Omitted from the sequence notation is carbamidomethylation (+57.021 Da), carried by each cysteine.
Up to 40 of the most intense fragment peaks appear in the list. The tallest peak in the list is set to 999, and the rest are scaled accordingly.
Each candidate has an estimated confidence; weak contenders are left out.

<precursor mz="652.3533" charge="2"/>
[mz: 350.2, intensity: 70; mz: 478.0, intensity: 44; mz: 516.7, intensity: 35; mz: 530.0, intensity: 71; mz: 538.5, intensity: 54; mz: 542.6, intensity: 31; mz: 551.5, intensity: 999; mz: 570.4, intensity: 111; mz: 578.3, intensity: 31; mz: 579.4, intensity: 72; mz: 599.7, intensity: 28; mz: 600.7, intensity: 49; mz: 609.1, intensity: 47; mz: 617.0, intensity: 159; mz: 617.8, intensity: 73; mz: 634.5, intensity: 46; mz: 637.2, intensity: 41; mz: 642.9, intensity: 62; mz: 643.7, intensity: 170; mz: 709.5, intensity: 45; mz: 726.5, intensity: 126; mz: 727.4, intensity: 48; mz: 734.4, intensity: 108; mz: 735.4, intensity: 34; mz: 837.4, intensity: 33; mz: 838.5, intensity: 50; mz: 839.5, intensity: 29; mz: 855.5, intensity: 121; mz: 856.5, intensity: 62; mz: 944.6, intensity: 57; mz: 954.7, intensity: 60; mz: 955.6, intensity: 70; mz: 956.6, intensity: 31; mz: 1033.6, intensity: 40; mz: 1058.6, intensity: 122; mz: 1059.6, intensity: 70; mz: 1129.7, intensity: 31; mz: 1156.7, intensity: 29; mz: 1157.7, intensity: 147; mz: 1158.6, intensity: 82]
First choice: SDFVERPLNVK (99%)
Chemical formula: C58H94N16O18
Calculated monoisotopic mass: 1302.6932 Da
Precursor mass error: -0.9 ppm
Bonds covered: 8 of 10
Neutral mass: 1302.692 Da
Peak annotations: {"y9++": 551.5, "parent-H2O++": 643.7, "b10": 1157.7, "y6": 726.5, "b9": 1058.6, "y7": 855.5, "y5": 570.4, "b6": 734.4, "b10 isotope": 1158.6, "b3": 350.2, "b9 isotope": 1059.6, "y7 isotope": 856.5, "y8": 954.7, "b8": 944.6, "y7-NH3": 838.5, "y6 isotope": 727.4, "y6-NH3": 709.5, "y8++": 478.0, "b6 isotope": 735.4, "a10": 1129.7, "b5": 578.3, "y7-NH3 isotope": 839.5}

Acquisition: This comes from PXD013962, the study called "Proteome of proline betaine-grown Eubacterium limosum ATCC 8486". The analysed material came from Eubacterium limosum. Sample conditions: strain: ATCC 8486; material: cells; medium: defined medium with 50 mM proline betaine; treatment: growth substrate proline betaine. Proteolysis: trypsin. Instrument for these spectra: Orbitrap Fusion. Fragment masses are of low resolution, good to about 0.5 m/z.